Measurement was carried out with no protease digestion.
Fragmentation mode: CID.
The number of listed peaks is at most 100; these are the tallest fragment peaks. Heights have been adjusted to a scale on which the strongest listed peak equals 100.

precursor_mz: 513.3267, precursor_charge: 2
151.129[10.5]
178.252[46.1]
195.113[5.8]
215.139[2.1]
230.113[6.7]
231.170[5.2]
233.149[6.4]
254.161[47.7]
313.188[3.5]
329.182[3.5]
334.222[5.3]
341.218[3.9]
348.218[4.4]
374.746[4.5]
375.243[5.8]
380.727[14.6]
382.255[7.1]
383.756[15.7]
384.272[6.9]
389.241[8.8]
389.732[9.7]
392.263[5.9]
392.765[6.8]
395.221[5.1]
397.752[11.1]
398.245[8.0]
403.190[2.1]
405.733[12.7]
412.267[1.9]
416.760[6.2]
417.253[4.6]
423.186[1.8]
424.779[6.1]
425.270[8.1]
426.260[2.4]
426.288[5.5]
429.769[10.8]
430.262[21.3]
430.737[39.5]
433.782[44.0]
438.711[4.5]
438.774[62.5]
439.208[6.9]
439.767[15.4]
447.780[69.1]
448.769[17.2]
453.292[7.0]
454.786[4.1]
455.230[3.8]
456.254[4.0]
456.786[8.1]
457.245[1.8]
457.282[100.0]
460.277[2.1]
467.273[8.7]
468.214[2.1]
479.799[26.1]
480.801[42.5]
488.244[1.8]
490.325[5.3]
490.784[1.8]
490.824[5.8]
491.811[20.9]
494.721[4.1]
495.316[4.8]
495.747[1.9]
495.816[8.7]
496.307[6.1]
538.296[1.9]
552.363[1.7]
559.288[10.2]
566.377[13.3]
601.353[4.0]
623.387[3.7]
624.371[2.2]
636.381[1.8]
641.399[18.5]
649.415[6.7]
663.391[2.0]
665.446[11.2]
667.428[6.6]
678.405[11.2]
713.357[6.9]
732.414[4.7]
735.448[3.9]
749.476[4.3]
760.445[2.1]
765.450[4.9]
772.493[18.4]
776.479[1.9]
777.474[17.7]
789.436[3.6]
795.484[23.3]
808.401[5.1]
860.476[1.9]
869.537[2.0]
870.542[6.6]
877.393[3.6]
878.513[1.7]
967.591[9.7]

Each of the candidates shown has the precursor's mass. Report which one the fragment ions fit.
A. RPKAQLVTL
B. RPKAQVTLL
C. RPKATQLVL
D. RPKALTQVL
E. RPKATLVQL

Result: D, RPKALTQVL.

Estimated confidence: 0.99
Ions assigned: y_2 231.170, b_2 254.161, TQV internal 329.182, y_3-H2O 341.218, b_3 382.255, b_7-H2O++ 389.241, b_7-NH3++ 389.732, b_7++ 398.245, b_8-H2O++ 438.774, b_8++ 447.780, b_4 453.292, y_4 460.277, b_5 566.377, b_6-H2O 649.415, b_6 667.428, y_7 772.493, b_7-H2O 777.474, b_7 795.484, y_8 869.537